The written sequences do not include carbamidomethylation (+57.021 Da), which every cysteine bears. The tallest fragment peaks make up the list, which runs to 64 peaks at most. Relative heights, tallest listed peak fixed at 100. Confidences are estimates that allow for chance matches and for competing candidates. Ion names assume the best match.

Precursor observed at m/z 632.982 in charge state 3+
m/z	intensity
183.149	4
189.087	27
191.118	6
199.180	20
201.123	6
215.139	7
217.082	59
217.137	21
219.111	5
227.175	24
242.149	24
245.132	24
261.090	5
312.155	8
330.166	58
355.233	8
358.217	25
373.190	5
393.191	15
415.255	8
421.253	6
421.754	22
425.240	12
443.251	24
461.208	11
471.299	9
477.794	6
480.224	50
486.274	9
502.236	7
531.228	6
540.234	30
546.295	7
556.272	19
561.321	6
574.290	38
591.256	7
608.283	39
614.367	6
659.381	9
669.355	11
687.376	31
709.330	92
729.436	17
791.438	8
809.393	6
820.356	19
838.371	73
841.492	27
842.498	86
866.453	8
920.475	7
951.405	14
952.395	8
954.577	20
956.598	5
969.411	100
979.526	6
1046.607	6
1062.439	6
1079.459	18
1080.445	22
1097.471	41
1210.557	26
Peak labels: y3 +SMR = 393.19, y4 +S = 480.22, y5 +Q = 608.28, y6 +T = 709.33, y7 +E = 838.37, y8 +M = 969.41, y9 +Q = 1097.47, y10 +I = 1210.56, b2 +SE = 217.08, b3 +L = 330.17, b4 +L = 443.25, b5 +M = 574.29, b6 +I = 687.38, y5-NH3 = 591.26, y7-H2O = 820.36, y8-H2O = 951.41, y8-NH3 = 952.40, y9-H2O = 1079.46, y9-NH3 = 1080.45, y9-H2O²⁺ = 540.23, b3-H2O = 312.16, b4-H2O = 425.24, a2 = 189.09, a4 = 415.26, a5 = 546.30, a6 = 659.38, internal LL-CO = 199.18, internal LM-CO = 217.14, internal LL = 227.18, internal IQ = 242.15, internal LM = 245.13, internal ME = 261.09, internal IIQ = 355.23, internal LLM = 358.22, internal IQM = 373.19, internal LLMI = 471.30, internal MIIQ = 486.27, internal IQME = 502.24
Peptide: SELLMIIQMETQSSMR
Conf.: secure, 99%
Close rivals: -
Modified residues: none
Formula: C78H137N21O27S3
Calculated mass: 1895.9155 Da
Bond coverage: 12 of 15
Species: Homo sapiens
Measured neutral mass: 1895.924 Da
Residues whose order the peaks leave open: S1-E2, S14-R16

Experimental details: Sample: Homo sapiens. Conditions of this sample: run type: fraction series; material: cell lysate tryptic digest; method: 2D SCX-RP UHPLC-MS/MS, short gradients; fraction: SCX 500 mM salt step. Proteins were subjected to digestion with trypsin. Tandem mass spectra were obtained by HCD.